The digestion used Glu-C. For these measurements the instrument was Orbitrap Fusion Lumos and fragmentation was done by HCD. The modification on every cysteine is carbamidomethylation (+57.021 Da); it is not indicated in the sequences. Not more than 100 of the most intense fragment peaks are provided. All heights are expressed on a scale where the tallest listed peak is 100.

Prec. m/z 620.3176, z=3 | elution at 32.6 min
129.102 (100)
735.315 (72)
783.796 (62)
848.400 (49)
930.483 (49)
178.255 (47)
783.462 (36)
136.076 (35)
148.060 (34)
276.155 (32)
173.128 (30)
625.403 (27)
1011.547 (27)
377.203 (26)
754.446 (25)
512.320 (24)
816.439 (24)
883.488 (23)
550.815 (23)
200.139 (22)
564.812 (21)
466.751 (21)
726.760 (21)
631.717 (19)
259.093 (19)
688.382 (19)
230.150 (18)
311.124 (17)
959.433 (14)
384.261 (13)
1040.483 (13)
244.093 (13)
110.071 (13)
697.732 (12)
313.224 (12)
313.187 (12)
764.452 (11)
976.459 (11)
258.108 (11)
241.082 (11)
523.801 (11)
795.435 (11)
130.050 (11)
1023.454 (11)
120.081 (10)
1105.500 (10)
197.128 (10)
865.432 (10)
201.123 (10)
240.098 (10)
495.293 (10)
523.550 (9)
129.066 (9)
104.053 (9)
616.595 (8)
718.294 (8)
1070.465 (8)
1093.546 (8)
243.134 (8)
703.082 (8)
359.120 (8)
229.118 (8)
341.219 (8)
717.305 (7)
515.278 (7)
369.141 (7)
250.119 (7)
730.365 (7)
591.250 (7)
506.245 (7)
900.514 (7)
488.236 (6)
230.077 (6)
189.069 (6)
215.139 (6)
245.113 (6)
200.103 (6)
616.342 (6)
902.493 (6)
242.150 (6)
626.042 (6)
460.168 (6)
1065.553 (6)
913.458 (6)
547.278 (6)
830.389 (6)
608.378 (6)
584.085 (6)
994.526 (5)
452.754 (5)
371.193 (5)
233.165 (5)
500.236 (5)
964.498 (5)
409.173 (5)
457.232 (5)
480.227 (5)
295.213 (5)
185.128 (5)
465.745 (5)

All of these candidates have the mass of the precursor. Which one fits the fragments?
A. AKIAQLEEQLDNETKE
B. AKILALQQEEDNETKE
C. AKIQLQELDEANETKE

A fits best.

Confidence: 0.99
Peaks accounted for:
ion	m/z
y(1)-H2O	130.050
y(1)	148.060
b(2)	200.139
y(4)-NH3 2+	245.113
y(2)	276.155
b(3)-H2O	295.213
int. IAQ	313.187
b(3)	313.224
int. DNE	359.120
int. QLE	371.193
y(3)	377.203
b(4)	384.261
int. DNET	460.168
y(4)-H2O	488.236
b(5)-NH3	495.293
int. QLEE	500.236
y(4)	506.245
b(5)	512.320
b(6)-NH3	608.378
b(6)	625.403
y(6)-H2O	717.305
y(6)-NH3	718.294
y(6)	735.315
b(7)	754.446
y(7)-H2O	830.389
y(7)	848.400
b(8)	883.488
y(8)-NH3	959.433
y(8)	976.459
b(9)-NH3	994.526
b(9)	1011.547
y(9)	1105.500